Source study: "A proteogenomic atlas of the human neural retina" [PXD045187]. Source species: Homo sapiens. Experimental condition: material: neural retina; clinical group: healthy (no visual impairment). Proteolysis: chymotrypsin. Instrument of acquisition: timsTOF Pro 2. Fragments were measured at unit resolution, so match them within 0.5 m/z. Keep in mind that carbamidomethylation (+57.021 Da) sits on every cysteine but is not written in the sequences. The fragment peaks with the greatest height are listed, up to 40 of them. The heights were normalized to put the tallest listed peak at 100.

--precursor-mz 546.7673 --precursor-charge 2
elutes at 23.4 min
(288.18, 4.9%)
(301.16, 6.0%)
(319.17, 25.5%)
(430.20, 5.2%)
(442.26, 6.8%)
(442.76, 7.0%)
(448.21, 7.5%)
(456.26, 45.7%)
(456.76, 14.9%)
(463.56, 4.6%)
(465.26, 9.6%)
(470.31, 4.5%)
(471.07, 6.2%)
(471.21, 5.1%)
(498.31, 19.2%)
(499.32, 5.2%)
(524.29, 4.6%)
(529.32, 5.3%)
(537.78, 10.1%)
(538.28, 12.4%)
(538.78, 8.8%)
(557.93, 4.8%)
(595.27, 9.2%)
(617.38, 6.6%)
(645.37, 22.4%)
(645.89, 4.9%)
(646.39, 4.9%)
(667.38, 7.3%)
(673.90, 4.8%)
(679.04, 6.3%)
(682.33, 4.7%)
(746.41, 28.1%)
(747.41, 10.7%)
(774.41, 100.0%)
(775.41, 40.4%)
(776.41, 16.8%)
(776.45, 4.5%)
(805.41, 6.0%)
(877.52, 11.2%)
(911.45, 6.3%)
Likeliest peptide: RMPLFEHY [99%]
Modified residues: none
Chemical formula: C51H73N13O12S
Monoisotopic mass: 1091.5222 Da
Explained intensity: 68%
Bonds covered: 5 of 7
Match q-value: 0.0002
From protein: Cytosol aminopeptidase (LAP3, P28838)
Residues: 431-438
Measured neutral mass: 1091.520 Da
Peak assignments: 288.18 [b2], 301.16 [y2-H2O], 319.17 [y2], 430.20 [y3-H2O], 448.21 [y3], 456.26 [b7(2+)], 470.31 [a4], 498.31 [b4], 499.32 [b4 13C], 537.78 [prec-H2O(2+)], 595.27 [y4], 617.38 [a5], 645.37 [b5], 746.41 [a6], 774.41 [b6], 775.41 [b6 13C], 805.41 [y6], 911.45 [b7]